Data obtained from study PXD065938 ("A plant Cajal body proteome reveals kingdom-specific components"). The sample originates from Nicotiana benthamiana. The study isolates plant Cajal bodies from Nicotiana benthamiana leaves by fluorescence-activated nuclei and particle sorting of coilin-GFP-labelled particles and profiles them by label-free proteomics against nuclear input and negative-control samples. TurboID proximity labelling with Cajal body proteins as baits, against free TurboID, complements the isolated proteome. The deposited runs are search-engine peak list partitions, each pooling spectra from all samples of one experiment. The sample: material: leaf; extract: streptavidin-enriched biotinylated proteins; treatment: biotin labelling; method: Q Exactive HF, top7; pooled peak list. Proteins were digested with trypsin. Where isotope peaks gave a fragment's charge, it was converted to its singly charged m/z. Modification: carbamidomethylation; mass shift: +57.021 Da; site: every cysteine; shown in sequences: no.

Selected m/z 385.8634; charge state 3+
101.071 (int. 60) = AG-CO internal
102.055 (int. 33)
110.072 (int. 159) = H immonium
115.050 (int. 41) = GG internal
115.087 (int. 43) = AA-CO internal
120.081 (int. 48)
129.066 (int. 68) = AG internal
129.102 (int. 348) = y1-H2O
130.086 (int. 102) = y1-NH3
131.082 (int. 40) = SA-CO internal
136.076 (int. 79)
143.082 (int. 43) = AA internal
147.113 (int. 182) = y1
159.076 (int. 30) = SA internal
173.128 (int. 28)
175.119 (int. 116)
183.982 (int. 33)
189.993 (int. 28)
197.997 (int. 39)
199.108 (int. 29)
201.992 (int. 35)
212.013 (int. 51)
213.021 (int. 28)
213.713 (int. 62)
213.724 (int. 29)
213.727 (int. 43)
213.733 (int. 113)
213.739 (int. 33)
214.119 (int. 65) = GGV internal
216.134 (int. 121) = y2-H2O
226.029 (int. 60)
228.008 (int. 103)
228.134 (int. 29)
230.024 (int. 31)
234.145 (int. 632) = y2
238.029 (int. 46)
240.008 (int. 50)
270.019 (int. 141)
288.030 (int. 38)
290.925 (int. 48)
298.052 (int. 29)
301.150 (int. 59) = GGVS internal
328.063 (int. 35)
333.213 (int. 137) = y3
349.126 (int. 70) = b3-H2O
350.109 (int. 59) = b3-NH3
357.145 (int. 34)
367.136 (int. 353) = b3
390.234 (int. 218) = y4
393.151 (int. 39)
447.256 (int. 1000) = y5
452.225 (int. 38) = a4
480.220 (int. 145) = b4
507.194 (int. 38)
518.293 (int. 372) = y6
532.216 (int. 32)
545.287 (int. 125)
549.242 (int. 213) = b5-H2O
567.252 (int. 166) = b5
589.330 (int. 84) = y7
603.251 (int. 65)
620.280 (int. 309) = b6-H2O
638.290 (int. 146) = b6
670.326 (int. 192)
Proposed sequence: DNHISAAGGVSK
Match probability: 99%
Close rivals: none close
Molecular formula: C47H78N16O18
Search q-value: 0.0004
Residues whose order the peaks leave open: D1-H3